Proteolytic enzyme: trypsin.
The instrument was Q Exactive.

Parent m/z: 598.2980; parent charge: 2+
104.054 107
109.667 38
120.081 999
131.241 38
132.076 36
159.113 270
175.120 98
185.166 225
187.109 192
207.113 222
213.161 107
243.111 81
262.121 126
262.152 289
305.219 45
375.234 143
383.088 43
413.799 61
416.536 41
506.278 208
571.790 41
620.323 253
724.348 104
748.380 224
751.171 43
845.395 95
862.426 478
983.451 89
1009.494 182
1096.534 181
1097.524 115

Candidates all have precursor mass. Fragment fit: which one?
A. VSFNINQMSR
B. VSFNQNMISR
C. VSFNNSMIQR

Answer: B (VSFNQNMISR). Matched b and y ions: 7 for A, 10 for B and 6 for C.

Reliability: very strong, 99%
Peak labels:
175.120: y1
262.152: y2
375.234: y3
506.278: y4
620.323: y5
748.380: y6
862.426: y7
1009.494: y8
1096.534: y9
187.109: b2
845.395: y7-NH3
159.113: a2
243.111: internal-NQ
262.121: internal-FN
104.054: imm M
120.081: imm F